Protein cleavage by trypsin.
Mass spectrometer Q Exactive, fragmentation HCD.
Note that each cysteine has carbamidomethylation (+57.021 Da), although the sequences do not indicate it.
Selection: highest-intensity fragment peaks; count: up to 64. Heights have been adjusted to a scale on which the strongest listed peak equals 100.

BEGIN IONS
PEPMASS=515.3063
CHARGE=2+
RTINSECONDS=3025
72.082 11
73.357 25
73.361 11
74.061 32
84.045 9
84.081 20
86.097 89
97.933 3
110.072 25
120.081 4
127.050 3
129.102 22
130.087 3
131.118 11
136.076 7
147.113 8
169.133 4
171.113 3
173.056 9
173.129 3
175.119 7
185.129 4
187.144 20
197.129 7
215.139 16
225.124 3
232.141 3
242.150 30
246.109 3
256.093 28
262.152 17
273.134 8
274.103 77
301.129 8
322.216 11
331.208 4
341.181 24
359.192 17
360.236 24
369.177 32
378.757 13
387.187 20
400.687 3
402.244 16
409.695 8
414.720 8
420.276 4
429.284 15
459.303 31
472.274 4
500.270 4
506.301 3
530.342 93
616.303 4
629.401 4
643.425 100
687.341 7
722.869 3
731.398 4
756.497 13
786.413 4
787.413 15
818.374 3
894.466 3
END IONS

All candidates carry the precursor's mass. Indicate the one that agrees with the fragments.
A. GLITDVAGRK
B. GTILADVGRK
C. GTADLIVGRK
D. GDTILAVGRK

Final answer: D, GDTILAVGRK. b and y ions with a match: 5 for A, 3 for B, 3 for C and 12 for D.

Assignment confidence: 99%
Peak identities:
y(1)	147.11
y(3)	360.24
y(4)	459.30
y(5)	530.34
y(6)	643.43
y(6)^2	322.22
y(7)^2	378.76
y(8)^2	429.28
b(2)	173.06
b(3)	274.10
b(4)	387.19
b(5)	500.27
y(1)-H2O	129.10
y(1)-NH3	130.09
y(8)-H2O^2	420.28
b(3)-H2O	256.09
b(4)-H2O	369.18
a(3)	246.11
a(4)	359.19
a(5)	472.27
precursor-H2O^2	506.30
int(AV)	171.11
int(LA)	185.13
int(TI-CO)	187.14
int(TI-H2O)	197.13
int(TI)	215.14
immonium V	72.08
immonium T	74.06
immonium K-NH3	84.08
immonium L/I	86.10